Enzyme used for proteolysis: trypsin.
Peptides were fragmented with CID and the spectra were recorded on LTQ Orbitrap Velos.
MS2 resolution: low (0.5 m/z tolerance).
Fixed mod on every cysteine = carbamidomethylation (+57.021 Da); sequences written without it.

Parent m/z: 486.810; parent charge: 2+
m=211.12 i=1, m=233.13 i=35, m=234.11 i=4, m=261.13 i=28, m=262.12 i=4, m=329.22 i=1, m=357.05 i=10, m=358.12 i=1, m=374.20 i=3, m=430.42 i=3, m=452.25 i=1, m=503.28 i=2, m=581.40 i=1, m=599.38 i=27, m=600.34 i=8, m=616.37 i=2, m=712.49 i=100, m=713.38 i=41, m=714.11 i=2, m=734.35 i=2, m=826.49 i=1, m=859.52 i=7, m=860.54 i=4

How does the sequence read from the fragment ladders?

The precursor's neutral mass is 971.605 Da, given m/z 486.810 and charge 2+.

y ions: C-terminus first, starting mass water plus a proton (19.018):
y 599.38: +580.36 = an unread stretch
y 712.49: +113.11 = L/I
y 859.52: +147.03 = F
Step from the final y ion to the whole peptide (MH+): 113.09 = L/I

b series, read from the N-terminus, starting from a proton (1.007):
b2 261.13: +260.12 = possibly E + M, or F + L/I, or L/I + M(+15.99), or P + Y
b3 374.20: +113.07 = L/I
b4 503.28: +129.08 = E
b5 616.37: +113.09 = L/I
b7 826.49: +210.12 = possibly L/I + P
MH+ less water exceeds the last b ion by 128.11, corresponding to K/Q

What the steps support is LFLEL(210.12 Da)(K/Q); they leave the rest open. I and L are not distinguished.

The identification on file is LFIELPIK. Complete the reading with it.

- PI: calculated 210.137, observed 210.12
Calculated mass 971.606 Da; observed 971.605 Da.

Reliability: confident, 99%
Fragment annotation:
y5	599.38
y6	712.49
y7	859.52
y7(2+)	430.42
b2	261.13
b3	374.20
b4	503.28
b5	616.37
b7	826.49
y5-H2O	581.40
a2	233.13
y6(2+) or y3	357.05
y5+i	600.34
y7+i	860.54